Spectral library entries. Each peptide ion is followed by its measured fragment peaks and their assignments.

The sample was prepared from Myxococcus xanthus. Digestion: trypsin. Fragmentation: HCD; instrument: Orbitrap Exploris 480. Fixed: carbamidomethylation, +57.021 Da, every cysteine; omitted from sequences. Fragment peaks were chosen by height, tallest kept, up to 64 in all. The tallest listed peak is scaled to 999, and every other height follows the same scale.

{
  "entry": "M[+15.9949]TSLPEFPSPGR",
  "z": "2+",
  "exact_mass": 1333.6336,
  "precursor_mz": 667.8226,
  "mz": [250.094, 254.114, 256.152, 274.086, 284.161, 292.095, 300.101, 310.163, 318.112, 329.193, 336.122, 341.018, 359.029, 367.198, 374.172, 385.200, 403.201, 407.207, 413.185, 416.226, 421.212, 431.196, 443.725, 449.206, 500.274, 506.274, 511.300, 513.279, 542.303, 557.251, 599.293, 614.886, 619.363, 649.814, 650.305, 657.314, 658.827, 659.319, 660.347, 670.332, 690.395, 693.358, 728.375, 741.372, 761.443, 789.392, 804.362, 812.419, 829.429, 869.427, 870.411, 886.442, 889.501, 931.476, 984.462, 999.528, 1049.519, 1050.506, 1068.546, 1086.557, 1121.552, 1187.608, 1197.596],
  "intensity": [33, 14, 23, 31, 18, 12, 53, 12, 174, 42, 80, 14, 18, 20, 27, 17, 40, 12, 41, 19, 36, 130, 94, 34, 13, 27, 35, 195, 38, 14, 11, 11, 24, 10, 16, 13, 21, 23, 124, 14, 34, 11, 34, 14, 33, 36, 11, 24, 27, 20, 21, 999, 13, 11, 12, 105, 15, 14, 12, 153, 32, 27, 12],
  "annotation": ["", "", "", "", "", "", "", "", "b_3-H2O", "y_3", "b_3", "", "", "", "PEF internal", "", "", "", "", "y_4", "a_4", "b_4-H2O", "y_8++", "b_4", "", "", "", "y_5", "", "", "", "", "", "", "", "", "", "", "y_6", "", "", "", "", "", "", "y_7", "b_7-H2O", "", "", "", "", "y_8", "", "", "", "y_9", "", "", "y_10-H2O", "y_10", "", "y_11", ""]
}
Chance of being right: 99%

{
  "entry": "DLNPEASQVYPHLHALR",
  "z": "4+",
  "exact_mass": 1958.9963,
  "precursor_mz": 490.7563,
  "mz": [260.197, 275.142, 298.139, 313.150, 373.724, 381.215, 419.571, 422.255, 429.747, 438.751, 450.209, 464.502, 472.782, 482.261, 485.282, 485.610, 496.304, 497.299, 503.784, 521.282, 522.300, 523.305, 528.810, 539.953, 540.626, 544.808, 549.276, 553.317, 580.328, 581.340, 592.819, 593.316, 595.348, 596.360, 597.310, 608.834, 609.375, 619.849, 628.853, 652.349, 662.363, 664.394, 683.383, 688.361, 696.389, 697.368, 708.438, 709.451, 721.360, 746.422, 765.437, 775.451, 778.413, 779.409, 807.497, 812.421, 843.493, 858.483, 876.491, 944.554, 1005.559, 1006.551, 1088.611, 1159.656],
  "intensity": [77, 57, 38, 41, 56, 64, 347, 130, 26, 28, 128, 42, 37, 100, 71, 30, 45, 28, 79, 27, 29, 30, 27, 52, 38, 111, 86, 29, 231, 69, 29, 96, 87, 42, 32, 37, 33, 57, 999, 48, 50, 40, 27, 30, 38, 42, 155, 53, 56, 31, 87, 55, 28, 108, 98, 27, 106, 27, 37, 49, 27, 45, 69, 29],
  "annotation": ["", "", "", "", "y_6++", "", "", "y_7++", "", "", "", "", "", "", "", "", "y_4", "", "y_8++", "", "", "", "", "y_14+++", "", "y_9-NH3++", "", "y_9++", "", "", "", "", "", "", "", "y_10-NH3++", "y_5", "", "", "y_11-NH3++", "", "", "", "", "y_12++", "", "", "", "", "", "", "", "", "", "", "", "y_7", "", "", "", "", "y_8", "y_9-NH3", ""]
}
Chance of being right: 99%